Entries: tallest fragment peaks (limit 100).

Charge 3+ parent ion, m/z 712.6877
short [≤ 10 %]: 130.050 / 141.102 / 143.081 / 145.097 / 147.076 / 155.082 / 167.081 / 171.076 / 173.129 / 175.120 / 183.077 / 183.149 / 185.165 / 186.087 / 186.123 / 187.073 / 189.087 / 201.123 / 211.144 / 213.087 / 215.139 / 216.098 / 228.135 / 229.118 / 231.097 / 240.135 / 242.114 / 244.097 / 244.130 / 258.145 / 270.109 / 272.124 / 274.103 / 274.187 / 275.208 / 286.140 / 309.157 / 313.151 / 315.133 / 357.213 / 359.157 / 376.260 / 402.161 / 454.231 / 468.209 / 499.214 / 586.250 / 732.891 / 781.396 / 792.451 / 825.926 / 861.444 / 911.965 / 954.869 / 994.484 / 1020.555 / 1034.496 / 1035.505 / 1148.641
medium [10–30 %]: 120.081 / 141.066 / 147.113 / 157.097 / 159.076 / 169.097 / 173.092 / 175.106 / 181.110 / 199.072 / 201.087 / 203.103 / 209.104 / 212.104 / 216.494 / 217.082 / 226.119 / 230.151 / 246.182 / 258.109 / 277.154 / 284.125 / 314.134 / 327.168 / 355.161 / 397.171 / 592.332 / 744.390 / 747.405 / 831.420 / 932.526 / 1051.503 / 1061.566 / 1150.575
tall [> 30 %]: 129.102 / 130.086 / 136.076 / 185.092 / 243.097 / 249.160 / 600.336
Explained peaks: 147.113 [y1 +K], 275.208 [y2 +K], 376.260 [y3 +T], 592.332 [y5 +SE], 792.451 [y7 +SI], 1020.555 [y9 +DL], 1148.641 [y10 +K], 732.891 [y13++ +GQM], 825.926 [y15++ +AD], 861.444 [y16++ +A], 911.965 [y17++ +T], 243.097 [b2 +(ac)-AE], 314.134 [b3 +A], 129.102 [y1-H2O], 130.086 [y1-NH3], 781.396 [y14-H2O++], 397.171 [b4-H2O], 468.209 [b5-H2O], 286.140 [a3]
Shortlist:
#1 (ac)-AEATAADGQMKDLSISETKK (prob. 99%)
Modifications: acetylation on the N-terminus | Formula: C88H150N24O35S | Calculated mass: 2135.0416 Da | Mass error: -0.2 ppm | Explained intensity: 27% | Bonds covered: 12 of 19 | Measured neutral mass: 2135.041 Da | Residues whose order the peaks leave open: A1-E2, A6-D7, G8-M10, D12-L13, S14-I15, S16-E17

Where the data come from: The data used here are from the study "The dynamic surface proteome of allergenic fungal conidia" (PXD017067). Conditions of this sample: organism: Alternaria alternata; material: resting conidia. The protease used was trypsin. For these measurements the instrument was Q Exactive.